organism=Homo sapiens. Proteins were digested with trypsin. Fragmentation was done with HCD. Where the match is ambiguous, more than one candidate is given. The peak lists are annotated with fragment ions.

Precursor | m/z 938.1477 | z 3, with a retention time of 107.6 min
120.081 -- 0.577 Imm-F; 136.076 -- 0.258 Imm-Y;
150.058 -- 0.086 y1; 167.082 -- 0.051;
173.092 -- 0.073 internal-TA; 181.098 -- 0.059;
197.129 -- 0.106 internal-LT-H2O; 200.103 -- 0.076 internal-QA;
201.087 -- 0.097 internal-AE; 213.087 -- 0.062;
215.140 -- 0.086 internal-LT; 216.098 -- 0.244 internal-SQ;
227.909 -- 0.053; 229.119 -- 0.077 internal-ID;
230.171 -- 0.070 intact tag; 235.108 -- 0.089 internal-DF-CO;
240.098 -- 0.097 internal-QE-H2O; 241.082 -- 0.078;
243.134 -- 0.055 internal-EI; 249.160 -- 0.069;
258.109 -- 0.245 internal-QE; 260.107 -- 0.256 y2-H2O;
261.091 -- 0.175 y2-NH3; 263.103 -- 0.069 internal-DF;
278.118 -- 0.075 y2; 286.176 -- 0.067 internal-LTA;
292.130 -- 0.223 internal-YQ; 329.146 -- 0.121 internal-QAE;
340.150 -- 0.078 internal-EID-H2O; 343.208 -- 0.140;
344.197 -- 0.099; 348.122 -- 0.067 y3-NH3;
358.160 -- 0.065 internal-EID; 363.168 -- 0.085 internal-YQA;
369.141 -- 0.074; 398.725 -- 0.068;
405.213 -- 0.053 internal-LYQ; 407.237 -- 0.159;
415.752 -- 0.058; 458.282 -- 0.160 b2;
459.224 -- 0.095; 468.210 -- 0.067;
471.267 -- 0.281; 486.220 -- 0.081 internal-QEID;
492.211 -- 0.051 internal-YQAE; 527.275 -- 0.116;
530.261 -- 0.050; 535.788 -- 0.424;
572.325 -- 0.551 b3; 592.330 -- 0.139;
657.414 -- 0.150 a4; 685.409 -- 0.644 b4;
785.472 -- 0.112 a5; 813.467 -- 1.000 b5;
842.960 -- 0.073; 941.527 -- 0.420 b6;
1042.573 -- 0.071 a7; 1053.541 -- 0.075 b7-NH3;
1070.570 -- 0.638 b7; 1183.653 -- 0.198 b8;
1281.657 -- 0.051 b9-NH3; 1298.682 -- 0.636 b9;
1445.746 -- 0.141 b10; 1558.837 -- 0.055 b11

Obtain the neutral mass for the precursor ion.
The m/z less the proton mass (1.00728), all multiplied by 3, is 2811.421 Da.

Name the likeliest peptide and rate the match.
[+229.1629]-LDNLQQEIDFLTALYQAELSQM [very strong]